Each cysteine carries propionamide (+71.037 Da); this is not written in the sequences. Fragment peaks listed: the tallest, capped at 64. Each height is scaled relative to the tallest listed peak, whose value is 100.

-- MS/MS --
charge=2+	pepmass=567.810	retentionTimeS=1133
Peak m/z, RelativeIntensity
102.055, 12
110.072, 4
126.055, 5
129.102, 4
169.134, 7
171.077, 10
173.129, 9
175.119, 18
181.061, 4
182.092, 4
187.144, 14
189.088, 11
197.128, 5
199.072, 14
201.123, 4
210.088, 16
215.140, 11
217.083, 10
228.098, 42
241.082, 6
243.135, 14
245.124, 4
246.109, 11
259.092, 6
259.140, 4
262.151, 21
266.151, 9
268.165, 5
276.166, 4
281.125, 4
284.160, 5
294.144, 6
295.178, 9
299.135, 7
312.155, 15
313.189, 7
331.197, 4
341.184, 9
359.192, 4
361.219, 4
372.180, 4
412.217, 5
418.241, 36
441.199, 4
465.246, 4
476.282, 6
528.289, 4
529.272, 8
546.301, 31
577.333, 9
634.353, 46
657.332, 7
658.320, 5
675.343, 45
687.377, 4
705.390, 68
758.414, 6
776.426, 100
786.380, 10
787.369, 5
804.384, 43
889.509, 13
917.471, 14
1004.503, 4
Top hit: GSTIAAGTTVTR (99%)
PTMs: none; Theoretical neutral mass: 1133.6041 Da; Explained intensity: 50%; Bonds covered: 8 of 11; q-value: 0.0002; Residues whose order the peaks leave open: G1-T3, T9-V10
Fragment matches:
171.077  internal ST-H2O
173.129  internal TV-CO
175.119  y_1
187.144  internal TI-CO
189.088  internal ST
197.128  internal TI-H2O
201.123  internal TV
215.140  internal TI
228.098  b_3-H2O
246.109  b_3
259.140  y_2-NH3
276.166  y_2
313.189  internal IAAG
331.197  a_4
341.184  b_4-H2O
359.192  b_4
412.217  b_5-H2O
476.282  y_4
577.333  y_5
634.353  y_6
687.377  y_7-H2O
705.390  y_7
758.414  y_8-H2O
776.426  y_8
889.509  y_9

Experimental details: Cleaved with trypsin. Data acquired on Q Exactive.